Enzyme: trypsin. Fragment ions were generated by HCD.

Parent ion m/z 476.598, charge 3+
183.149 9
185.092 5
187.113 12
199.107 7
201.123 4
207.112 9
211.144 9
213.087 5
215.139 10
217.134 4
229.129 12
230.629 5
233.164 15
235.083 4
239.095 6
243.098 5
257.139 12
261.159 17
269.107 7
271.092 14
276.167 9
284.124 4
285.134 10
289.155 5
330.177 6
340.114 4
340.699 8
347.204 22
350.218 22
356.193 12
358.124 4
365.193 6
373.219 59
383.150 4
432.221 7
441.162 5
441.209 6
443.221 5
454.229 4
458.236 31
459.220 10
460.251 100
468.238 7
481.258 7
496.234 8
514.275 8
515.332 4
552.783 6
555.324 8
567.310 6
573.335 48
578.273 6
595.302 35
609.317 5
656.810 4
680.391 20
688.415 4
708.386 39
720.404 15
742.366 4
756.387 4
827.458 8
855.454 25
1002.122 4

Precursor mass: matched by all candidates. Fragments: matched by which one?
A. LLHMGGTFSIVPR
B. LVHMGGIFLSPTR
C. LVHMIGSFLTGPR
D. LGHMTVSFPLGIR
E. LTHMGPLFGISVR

The answer is B, LVHMGGIFLSPTR.

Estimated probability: 99%
Peaks accounted for:
- 276.167: y2
- 373.219: y3
- 187.113: y3²⁺
- 460.251: y4
- 230.629: y4²⁺
- 573.335: y5
- 720.404: y6
- 350.218: b3
- 481.258: b4
- 595.302: b6
- 708.386: b7
- 855.454: b8
- 356.193: y3-NH3
- 443.221: y4-NH3
- 555.324: y5-H2O
- 567.310: a6
- 680.391: a7
- 827.458: a8
- 185.092: internal SP
- 199.107: internal PT
- 201.123: internal LS
- 233.164: internal IF-CO
- 261.159: internal IF
- 269.107: internal HM
- 383.150: internal HMGG